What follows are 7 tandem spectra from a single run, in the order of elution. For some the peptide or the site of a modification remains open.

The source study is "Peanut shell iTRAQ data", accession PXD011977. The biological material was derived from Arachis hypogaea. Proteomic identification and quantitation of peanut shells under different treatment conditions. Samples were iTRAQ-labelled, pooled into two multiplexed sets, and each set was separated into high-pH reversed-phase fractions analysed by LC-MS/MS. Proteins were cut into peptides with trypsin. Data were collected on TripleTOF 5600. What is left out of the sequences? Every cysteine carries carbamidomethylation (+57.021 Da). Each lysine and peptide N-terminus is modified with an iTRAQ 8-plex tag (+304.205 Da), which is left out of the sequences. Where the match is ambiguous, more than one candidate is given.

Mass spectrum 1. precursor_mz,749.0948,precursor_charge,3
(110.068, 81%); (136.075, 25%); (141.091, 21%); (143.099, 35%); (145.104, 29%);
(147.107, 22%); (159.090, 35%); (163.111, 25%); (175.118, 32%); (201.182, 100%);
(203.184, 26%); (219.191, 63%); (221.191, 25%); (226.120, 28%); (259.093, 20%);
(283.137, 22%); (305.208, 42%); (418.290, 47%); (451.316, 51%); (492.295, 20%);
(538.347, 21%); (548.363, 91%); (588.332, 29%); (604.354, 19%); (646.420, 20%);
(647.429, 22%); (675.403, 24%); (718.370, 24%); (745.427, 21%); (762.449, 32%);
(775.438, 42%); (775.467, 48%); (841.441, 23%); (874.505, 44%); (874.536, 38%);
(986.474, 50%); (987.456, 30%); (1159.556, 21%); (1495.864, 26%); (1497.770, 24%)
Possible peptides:
* LIDEVPQGNSLQVPK 90%
Protein's organism: Arachis hypogaea
Fragment assignments: 283.137: PQG internal | 305.208: whole tag | 418.290: b1 | 451.316: y1 | 548.363: y2 | 647.429: y3 | 775.438: b4 | 874.505: b5

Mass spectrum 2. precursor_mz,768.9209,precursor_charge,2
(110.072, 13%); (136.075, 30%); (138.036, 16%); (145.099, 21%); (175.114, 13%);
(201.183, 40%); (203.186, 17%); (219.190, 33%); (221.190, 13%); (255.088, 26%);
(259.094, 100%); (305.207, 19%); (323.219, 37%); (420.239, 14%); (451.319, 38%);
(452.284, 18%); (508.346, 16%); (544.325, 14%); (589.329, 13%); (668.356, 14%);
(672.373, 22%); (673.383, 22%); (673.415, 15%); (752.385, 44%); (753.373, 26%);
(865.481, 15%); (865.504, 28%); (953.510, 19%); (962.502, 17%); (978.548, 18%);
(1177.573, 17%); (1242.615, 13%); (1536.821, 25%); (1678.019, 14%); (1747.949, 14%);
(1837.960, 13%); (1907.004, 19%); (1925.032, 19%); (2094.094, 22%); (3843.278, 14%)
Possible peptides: unknown

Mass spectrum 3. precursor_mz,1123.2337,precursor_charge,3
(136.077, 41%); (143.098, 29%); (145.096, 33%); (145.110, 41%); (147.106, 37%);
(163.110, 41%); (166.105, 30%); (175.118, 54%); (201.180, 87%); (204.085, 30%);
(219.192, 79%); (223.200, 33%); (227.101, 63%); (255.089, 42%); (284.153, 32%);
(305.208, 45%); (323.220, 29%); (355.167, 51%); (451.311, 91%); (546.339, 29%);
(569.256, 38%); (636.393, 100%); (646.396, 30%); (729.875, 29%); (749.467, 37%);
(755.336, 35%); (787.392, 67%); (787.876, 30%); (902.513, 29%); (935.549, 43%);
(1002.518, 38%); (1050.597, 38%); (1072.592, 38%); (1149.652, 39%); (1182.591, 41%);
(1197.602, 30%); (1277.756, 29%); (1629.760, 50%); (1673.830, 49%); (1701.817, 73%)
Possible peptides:
* GQRPEFYFEDGAYPEQVDWIGQK 90%
Protein's organism: Arachis hypogaea
Fragment assignments: 136.077: imm. Y | 451.311: y1 | 569.256: PEQVD internal | 636.393: y3 | 646.396: b3 | 729.875: b9^2 | 755.336: PEQVDW internal | 787.392: b10^2 | 935.549: y5 | 1002.518: b6-NH3 | 1050.597: y6 | 1149.652: y7 | 1673.830: a12 | 1701.817: b12

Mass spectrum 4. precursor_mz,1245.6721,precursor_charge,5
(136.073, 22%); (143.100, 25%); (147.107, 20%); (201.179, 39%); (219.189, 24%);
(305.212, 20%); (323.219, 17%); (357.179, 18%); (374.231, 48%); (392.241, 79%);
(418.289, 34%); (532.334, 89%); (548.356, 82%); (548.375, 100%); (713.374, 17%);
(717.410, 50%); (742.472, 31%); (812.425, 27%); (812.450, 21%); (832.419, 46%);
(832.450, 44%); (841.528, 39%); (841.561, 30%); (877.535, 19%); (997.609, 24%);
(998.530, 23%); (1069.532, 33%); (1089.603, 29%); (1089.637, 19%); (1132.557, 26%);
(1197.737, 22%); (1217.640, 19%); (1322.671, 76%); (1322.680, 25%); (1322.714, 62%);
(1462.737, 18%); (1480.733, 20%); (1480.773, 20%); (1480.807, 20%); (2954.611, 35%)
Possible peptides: no peptide assigned

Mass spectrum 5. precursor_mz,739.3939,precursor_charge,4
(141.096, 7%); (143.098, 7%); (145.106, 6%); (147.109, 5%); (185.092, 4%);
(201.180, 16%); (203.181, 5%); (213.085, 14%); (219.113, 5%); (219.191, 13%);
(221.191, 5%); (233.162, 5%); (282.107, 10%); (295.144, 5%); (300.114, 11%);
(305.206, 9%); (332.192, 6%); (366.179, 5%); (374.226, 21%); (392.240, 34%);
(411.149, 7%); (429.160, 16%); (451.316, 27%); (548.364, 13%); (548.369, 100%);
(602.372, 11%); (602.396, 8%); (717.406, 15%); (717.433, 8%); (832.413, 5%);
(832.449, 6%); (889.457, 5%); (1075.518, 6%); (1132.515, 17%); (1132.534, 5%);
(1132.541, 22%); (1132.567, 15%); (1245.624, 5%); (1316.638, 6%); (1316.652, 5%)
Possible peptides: no peptide assigned

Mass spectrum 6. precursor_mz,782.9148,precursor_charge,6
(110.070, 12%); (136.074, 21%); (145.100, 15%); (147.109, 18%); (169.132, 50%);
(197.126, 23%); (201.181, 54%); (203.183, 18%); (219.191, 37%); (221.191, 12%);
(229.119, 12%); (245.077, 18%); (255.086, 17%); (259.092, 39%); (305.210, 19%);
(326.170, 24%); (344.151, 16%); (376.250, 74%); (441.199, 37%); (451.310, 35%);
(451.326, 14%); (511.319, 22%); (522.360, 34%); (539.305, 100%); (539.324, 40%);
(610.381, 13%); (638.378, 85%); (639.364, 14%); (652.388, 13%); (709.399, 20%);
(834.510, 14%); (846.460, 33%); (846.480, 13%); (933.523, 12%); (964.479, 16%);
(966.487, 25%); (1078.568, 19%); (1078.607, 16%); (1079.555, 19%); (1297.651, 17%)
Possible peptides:
* AYVPVEDVLDGEEVDRWVEILDEDKNPIHGNSK 90%
Fragment assignments: 110.070: imm. H | 136.074: imm. Y | 305.210: whole tag | 326.170: PVE internal | 376.250: b1 | 441.199: PVED internal | 451.326: y1 | 511.319: a2 | 539.305: b2 | 610.381: a3 | 638.378: b3 | 652.388: y3 | 834.510: b5 | 846.480: y5 | 1078.568: b7

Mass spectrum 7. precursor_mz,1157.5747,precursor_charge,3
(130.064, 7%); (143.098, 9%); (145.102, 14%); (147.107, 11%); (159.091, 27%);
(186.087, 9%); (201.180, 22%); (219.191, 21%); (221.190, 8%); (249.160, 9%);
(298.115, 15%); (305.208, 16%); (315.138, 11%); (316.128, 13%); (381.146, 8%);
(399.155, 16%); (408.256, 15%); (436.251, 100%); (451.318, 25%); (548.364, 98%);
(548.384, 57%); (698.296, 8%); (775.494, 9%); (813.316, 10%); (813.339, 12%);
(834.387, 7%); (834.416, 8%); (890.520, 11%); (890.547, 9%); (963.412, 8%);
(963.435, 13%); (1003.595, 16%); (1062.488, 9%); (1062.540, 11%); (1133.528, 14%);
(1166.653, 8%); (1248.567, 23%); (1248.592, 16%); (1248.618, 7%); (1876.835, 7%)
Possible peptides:
* MPGEDEVADWQGQEWELYLDNLPK 99%
Fragment assignments: 159.091: imm. W | 186.087: QG internal | 298.115: EW-H2O internal | 316.128: EW internal | 408.256: a1 | 436.251: b1 | 451.318: y1 | 548.364: y2 | 775.494: y4 | 834.387: b5 | 890.520: y5 | 963.435: b6 | 1003.595: y6 | 1062.488: b7 | 1133.528: b8 | 1166.653: y7 | 1248.567: b9 | 1876.835: b14